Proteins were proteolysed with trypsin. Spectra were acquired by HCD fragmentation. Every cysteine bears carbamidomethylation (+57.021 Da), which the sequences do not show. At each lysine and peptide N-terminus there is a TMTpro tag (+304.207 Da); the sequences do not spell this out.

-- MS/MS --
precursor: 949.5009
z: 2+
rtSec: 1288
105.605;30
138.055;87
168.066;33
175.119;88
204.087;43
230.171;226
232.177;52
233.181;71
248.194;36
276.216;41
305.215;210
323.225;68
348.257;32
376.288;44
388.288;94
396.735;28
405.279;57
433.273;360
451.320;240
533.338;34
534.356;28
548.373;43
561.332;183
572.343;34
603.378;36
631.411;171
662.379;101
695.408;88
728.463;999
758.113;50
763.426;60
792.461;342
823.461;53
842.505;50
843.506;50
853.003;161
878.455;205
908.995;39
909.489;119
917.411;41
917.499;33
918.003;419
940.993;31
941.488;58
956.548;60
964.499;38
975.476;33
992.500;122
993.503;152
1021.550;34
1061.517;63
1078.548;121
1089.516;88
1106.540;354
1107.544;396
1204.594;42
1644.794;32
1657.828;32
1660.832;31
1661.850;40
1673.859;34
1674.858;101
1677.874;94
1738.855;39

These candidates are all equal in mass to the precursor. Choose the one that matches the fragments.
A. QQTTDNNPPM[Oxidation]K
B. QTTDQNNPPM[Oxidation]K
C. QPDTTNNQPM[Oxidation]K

Answer: A, QQTTDNNPPM[Oxidation]K. Tally of matched b and y ions: 10 for A, 7 for B and 4 for C.

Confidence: high
Annotation:
- 305.215: cleaved tag
- 405.279: a1
- 433.273: b1
- 451.320: y1
- 533.338: a2
- 534.356: y2-CH4SO
- 561.332: b2
- 631.411: y3-CH4SO
- 662.379: b3
- 695.408: y3
- 728.463: y4-CH4SO
- 763.426: b4
- 792.461: y4
- 842.505: y5-CH4SO
- 843.506: y5-CH4SO M+1
- 878.455: b5
- 917.499: p-CH4SO++
- 940.993: p-NH3++
- 941.488: p-NH3++ M+1
- 956.548: y6-CH4SO
- 964.499: a6
- 975.476: b6-NH3
- 992.500: b6
- 993.503: b6 M+1
- 1078.548: a7
- 1089.516: b7-NH3
- 1106.540: b7
- 1107.544: b7 M+1